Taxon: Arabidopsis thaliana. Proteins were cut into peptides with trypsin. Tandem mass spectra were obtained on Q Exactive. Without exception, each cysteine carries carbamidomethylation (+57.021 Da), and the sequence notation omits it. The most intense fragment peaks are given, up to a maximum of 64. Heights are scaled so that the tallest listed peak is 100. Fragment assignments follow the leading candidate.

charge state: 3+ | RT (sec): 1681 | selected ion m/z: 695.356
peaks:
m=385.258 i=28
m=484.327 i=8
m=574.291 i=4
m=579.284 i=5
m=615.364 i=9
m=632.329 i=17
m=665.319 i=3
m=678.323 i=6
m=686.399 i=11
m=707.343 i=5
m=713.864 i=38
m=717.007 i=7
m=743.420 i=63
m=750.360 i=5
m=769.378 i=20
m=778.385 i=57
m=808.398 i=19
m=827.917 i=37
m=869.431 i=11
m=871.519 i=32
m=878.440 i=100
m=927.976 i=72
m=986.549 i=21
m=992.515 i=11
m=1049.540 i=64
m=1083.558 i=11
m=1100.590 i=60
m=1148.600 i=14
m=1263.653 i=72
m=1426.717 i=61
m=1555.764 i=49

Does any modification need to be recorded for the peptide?
No modification to report.

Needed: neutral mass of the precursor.
M = (m/z − 1.00728) × 3 = 2083.046 Da.

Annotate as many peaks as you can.
385.258,y3+ +PIR
484.327,y4+ +V
615.364,y5+ +M
686.399,y6+ +A
743.420,y7+ +G
871.519,y8+ +K
986.549,y9+ +D
1100.590,y10+ +N
1263.653,y11+ +Y
632.329,y11++
1426.717,y12+ +Y
713.864,y12++
1555.764,y13+ +E
778.385,y13++
827.917,y14++ +V
878.440,y15++ +T
927.976,y16++ +V
1083.558,y10-NH3+
769.378,y13-H2O++
869.431,y15-H2O++

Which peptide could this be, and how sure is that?
#1 TQVTVEYYNDKGAMVPIR, high

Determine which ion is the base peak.
m/z 878.440 is due to y15++, that is, the last 15 residues (TVEYYNDKGAMVPIR), charge 2+.

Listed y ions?
y3, y4, y5, y6, y7, y8, y9, y10, y11, y12, y13, y14, y15 and y16.